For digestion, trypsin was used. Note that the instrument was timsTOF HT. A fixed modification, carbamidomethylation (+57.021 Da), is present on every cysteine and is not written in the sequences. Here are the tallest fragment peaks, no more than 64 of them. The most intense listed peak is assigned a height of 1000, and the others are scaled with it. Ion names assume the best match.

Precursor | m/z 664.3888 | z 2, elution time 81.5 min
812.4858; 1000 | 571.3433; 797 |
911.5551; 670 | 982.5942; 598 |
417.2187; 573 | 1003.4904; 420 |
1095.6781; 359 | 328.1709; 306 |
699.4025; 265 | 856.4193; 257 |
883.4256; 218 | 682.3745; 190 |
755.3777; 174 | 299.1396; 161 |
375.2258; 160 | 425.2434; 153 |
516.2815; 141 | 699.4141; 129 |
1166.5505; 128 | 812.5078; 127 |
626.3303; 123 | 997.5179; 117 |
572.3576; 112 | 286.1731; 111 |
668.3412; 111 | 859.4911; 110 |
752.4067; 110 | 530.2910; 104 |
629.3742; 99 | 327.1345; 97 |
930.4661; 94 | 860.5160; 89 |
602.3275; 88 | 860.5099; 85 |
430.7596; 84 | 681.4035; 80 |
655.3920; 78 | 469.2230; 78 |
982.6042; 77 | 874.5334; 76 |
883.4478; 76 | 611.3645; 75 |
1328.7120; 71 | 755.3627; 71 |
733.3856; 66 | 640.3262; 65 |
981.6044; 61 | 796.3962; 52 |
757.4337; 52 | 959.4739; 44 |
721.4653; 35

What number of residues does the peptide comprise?
Number of residues: 12.

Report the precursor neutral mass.
By the relation M = (m/z − 1.00728) × 2, M is 1326.763 Da.

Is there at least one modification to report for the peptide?
None to report.

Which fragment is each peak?
328.1709: b3-H2O
375.2258: y3
417.2187: b4
516.2815: b5
571.3433: y5
611.3645: b6-H2O
629.3742: b6
655.3920: precursor-H2O^2
681.4035: y6-H2O
682.3745: y6-NH3
699.4025: y6
757.4337: b7
812.4858: y7
911.5551: y8
982.5942: y9
1095.6781: y10

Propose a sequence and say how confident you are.
- MTLAVLQPVLDK (secure)

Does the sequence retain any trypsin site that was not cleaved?
Zero.

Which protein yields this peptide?
Uncharacterized protein (A0A6M4B9K2, Pseudomonas phage), residues 382 to 393.

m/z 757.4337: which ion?
It is b7 at m/z 757.4337: the first 7 residues (MTLAVLQ), charge 1+.

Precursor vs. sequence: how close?
Expected m/z 664.3863; deviation +3.7 ppm.